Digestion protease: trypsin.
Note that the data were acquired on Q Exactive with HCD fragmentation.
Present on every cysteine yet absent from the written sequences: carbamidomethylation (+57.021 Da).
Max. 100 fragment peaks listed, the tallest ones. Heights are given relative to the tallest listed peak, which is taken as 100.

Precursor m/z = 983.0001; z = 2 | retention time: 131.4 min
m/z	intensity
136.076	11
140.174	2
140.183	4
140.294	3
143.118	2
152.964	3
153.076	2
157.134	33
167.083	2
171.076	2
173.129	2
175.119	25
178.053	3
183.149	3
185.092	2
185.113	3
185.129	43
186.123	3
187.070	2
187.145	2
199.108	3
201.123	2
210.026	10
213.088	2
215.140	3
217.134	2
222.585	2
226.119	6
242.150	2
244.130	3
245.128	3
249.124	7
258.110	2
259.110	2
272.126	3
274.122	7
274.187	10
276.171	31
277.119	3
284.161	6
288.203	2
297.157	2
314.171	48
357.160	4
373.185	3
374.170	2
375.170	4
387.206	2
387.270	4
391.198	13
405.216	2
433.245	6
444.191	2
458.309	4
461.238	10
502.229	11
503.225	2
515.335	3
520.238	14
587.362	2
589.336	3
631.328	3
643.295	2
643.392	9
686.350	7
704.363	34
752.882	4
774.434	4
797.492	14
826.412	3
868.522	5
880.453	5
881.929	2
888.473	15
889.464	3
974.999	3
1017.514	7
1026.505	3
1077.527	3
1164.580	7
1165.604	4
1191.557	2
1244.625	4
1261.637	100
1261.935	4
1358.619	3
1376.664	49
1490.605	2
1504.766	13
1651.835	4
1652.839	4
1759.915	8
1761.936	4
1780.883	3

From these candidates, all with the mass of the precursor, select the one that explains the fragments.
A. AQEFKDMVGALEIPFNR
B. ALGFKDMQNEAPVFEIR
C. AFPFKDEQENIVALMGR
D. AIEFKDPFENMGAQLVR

Candidate D, AIEFKDPFENMGAQLVR. Count the b and y ions that match: 1 for A, 5 for B, 1 for C and 24 for D.

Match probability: 0.99
Peak identities: [(175.119, "y1 +R"), (274.187, "y2 +V"), (387.270, "y3 +L"), (515.335, "y4 +Q"), (643.392, "y6 +GA"), (774.434, "y7 +M"), (888.473, "y8 +N"), (1017.514, "y9 +E"), (1164.580, "y10 +F"), (1261.637, "y11 +P"), (631.328, "y11(2+)"), (1376.664, "y12 +D"), (1504.766, "y13 +K"), (752.882, "y13(2+)"), (1651.835, "y14 +F"), (826.412, "y14(2+)"), (1780.883, "y15 +E"), (185.129, "b2 +AI"), (314.171, "b3 +E"), (461.238, "b4 +F"), (589.336, "b5 +K"), (704.363, "b6 +D"), (1077.527, "b9 +PFE"), (1191.557, "b10 +N"), (1244.625, "y11-NH3"), (881.929, "y15-H2O(2+)"), (686.350, "b6-H2O"), (157.134, "a2"), (433.245, "a4"), (185.092, "internal DP-CO"), (213.088, "internal DP"), (217.134, "internal PF-CO"), (242.150, "internal QL"), (244.130, "internal KD"), (245.128, "internal PF"), (249.124, "internal EF-CO"), (259.110, "internal EF-H2O"), (276.171, "internal FK"), (277.119, "internal EF"), (374.170, "internal PFE"), (387.206, "internal EFK-H2O"), (391.198, "internal FKD"), (405.216, "internal EFK"), (520.238, "internal EFKD"), (1652.839, "y14 13C")]